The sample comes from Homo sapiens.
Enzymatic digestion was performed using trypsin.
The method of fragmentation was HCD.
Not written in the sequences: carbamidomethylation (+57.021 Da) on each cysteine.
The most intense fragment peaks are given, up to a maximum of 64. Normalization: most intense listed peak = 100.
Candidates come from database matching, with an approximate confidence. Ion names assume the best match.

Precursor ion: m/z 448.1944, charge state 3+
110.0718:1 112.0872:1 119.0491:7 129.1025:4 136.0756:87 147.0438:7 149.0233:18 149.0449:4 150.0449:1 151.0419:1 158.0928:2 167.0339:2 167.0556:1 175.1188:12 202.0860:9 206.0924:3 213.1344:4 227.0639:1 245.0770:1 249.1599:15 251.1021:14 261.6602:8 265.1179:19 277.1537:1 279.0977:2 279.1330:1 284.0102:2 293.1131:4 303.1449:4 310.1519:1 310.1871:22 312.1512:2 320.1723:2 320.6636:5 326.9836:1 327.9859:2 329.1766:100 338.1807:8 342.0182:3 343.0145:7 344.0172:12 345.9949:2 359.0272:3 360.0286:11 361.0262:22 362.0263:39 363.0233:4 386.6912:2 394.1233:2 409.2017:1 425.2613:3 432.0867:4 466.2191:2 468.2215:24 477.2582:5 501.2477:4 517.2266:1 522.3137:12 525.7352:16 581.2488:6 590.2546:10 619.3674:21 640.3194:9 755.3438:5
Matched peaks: 175.1188 y1, 338.1807 y2, 329.1766 y4 2+, 386.6912 y5 2+, 468.2215 y6 2+, 525.7352 y7 2+, 590.2546 y8 2+, 293.1131 b2, 158.0928 y1-NH3, 320.1723 y2-H2O, 477.2582 y3-NH3, 640.3194 y4-NH3, 320.6636 y4-NH3 2+, 755.3438 y5-NH3, 517.2266 y7-NH3 2+, 581.2488 y8-H2O 2+, 265.1179 a2, 227.0639 internal-ED-H2O, 245.0770 internal-ED, 251.1021 internal-DY-CO, 279.0977 internal-DY, 394.1233 internal-DYD, 112.0872 imm R-NH3, 136.0756 imm Y
Possible peptides:
1. YEDYDYRYR	0.99
Theoretical neutral mass: 1341.5626 Da
Mass error: -0.9 ppm
Share of listed intensity explained: 55%
Source protein: Transformer-2 protein homolog alpha (TRA2A, Q13595)
Location: 249-257
Organism: Homo sapiens
Observed mass: 1341.561 Da